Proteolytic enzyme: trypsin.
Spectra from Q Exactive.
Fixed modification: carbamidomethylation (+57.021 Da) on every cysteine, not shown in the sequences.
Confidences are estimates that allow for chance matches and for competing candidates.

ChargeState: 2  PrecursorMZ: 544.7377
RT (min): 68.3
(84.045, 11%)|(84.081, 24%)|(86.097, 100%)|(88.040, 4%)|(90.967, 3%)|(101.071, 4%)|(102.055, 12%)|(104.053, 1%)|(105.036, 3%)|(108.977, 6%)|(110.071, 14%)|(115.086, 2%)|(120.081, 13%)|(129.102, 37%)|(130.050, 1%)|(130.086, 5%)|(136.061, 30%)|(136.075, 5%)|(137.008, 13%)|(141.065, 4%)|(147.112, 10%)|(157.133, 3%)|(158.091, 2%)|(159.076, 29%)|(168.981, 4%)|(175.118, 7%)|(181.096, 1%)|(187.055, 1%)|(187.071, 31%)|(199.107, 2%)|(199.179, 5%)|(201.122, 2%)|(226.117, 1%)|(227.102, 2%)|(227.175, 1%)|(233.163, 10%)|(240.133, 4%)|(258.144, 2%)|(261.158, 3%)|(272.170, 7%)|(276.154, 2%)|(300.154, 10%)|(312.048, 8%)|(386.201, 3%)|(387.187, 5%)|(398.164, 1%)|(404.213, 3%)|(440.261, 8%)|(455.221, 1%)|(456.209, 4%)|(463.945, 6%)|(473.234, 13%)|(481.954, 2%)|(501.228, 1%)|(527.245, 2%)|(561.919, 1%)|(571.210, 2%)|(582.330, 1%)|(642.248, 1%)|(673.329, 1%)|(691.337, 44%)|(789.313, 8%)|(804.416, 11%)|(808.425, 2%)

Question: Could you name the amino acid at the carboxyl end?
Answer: K (lysine).

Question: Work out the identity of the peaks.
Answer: 147.112 = y(1), 276.154 = y(2), 404.213 = y(3), 571.210 = y(4), 642.248 = y(5), 789.313 = y(6), 187.071 = b(2), 300.154 = b(3), 129.102 = y(1)-18, 130.086 = y(1)-17, 258.144 = y(2)-18, 386.201 = y(3)-18, 387.187 = y(3)-17, 473.234 = y(4)-98, 691.337 = y(6)-98, 804.416 = y(7)-98, 88.040 = a(1), 159.076 = a(2), 233.163 = int(LF-28), 261.158 = int(LF), 84.045 = imm(E-18), 84.081 = imm(K-17), 86.097 = imm(L/I), 101.071 = imm(Q), 102.055 = imm(E), 120.081 = imm(F)

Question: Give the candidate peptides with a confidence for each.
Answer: DALFAS[+79.9663]QEK, high, 99%